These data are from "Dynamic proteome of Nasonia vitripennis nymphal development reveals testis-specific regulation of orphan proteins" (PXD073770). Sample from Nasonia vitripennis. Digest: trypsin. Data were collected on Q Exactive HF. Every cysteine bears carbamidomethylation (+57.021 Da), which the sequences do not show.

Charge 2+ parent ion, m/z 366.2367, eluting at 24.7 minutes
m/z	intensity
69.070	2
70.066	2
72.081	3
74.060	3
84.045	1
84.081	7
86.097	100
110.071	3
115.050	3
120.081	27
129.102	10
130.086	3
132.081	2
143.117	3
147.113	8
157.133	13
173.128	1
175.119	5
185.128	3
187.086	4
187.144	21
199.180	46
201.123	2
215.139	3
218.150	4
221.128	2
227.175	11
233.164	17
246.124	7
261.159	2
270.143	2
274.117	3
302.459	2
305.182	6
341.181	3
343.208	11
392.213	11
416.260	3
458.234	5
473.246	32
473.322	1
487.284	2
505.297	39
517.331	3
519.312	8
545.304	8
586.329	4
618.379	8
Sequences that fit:
* IILSSAK [0.99]
Modifications: none; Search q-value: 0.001; Measured neutral mass: 730.459 Da
Interpreted peaks:
84.081,immonium K-NH3
86.097,immonium L/I
129.102,y1-H2O
130.086,y1-NH3
147.113,y1
199.180,a2
201.123,y2-NH3
218.150,y2
227.175,b2
305.182,y3
392.213,y4
487.284,y5-H2O
505.297,y5
618.379,y6